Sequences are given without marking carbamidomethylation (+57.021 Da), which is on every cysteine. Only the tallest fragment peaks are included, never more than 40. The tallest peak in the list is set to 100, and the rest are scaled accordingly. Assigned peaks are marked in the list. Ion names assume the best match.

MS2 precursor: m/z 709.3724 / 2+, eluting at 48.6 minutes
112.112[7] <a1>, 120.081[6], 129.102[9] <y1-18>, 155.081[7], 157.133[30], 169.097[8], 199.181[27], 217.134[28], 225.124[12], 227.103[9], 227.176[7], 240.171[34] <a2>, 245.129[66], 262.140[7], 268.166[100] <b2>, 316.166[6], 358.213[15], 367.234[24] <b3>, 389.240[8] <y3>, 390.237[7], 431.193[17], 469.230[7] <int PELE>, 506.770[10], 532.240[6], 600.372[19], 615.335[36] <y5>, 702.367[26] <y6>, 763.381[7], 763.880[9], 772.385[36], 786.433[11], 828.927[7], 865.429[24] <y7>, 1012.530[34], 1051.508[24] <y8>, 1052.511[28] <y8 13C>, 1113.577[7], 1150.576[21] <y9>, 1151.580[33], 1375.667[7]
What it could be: {"(+26.02)-LQVWYSPELEK": 0.85}
Modified residues: an acetaldehyde adduct on the N-terminus; Precursor error: +0.9 ppm; Intensity explained: 44%; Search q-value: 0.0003; Observed mass: 1416.730 Da; Order not fixed by the main ion series: L1-Q2, P7-E8, L9-K11

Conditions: The origin of the sample is Prevotella intermedia ATCC 25611 = DSM 20706. Sample conditions: strain: ATCC 25611. Proteins were subjected to digestion with trypsin. Spectra were acquired on Orbitrap Fusion Lumos.